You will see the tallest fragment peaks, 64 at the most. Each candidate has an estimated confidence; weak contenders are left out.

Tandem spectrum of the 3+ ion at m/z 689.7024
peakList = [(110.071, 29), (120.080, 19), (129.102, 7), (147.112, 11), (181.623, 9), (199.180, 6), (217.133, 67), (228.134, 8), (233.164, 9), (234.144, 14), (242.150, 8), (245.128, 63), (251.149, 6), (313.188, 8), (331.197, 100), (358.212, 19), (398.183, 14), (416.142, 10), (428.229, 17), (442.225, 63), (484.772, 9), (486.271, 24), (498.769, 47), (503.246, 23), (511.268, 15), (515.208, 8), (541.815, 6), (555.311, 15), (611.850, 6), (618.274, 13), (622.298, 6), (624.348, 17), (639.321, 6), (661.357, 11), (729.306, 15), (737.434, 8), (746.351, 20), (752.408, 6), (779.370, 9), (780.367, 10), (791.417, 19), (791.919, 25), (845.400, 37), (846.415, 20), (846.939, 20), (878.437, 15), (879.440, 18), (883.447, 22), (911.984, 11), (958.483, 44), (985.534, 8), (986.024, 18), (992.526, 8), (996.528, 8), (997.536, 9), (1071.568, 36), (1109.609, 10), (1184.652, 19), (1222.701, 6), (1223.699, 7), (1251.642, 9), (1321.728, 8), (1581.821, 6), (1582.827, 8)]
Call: PFLQPYHLIIVQDGDPSK, probability 99%
Theoretical neutral mass: 2066.0837 Da | Share of listed intensity explained: 81% | Neutral mass: 2066.085 Da | Residues the ladder does not order: P1-F2, P5-Y6, V11-Q12, G14-D15
Annotated peaks:
y1	147.112
y2	234.144
y3	331.197
y5	503.246
y6	618.274
y8	845.400
y9	958.483
y10	1071.568
y11	1184.652
y12²⁺	661.357
y14	1581.821
y14²⁺	791.417
y16²⁺	911.984
b2	245.128
b3	358.212
b4	486.271
b7	883.447
b7²⁺	442.225
b8	996.528
b8²⁺	498.769
b9	1109.609
b9²⁺	555.311
b10	1222.701
b10²⁺	611.850
y1-H2O	129.102
y3-H2O	313.188
y7-NH3	729.306
y15-NH3²⁺	846.939
a2	217.133
int. VQ	228.134
int. LQ	242.150
int. HL	251.149
int. PYH	398.183
int. QDGD	416.142
int. PYHL	511.268
int. PYHLI	624.348
int. PYHLII	737.434
Imm-H	110.071
Imm-F	120.080
y14²⁺+i	791.919
b8+i	997.536
b10+i	1223.699
y14+i	1582.827

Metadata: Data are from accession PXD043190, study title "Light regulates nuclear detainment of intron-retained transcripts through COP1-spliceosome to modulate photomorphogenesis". The sample is from Arabidopsis thaliana. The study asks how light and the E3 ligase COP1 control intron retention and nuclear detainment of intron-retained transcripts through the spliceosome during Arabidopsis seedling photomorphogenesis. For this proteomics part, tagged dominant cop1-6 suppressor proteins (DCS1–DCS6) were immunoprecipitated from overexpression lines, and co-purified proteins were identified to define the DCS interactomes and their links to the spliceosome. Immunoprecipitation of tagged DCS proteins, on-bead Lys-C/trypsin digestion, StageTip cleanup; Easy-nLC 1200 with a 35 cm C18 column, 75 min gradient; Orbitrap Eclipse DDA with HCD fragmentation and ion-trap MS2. The sample: genotype: DCS3 overexpression (HA tag); treatment: immunoprecipitation bait DCS3 (HA tag). Digestion was done with trypsin. Dissociation method: HCD.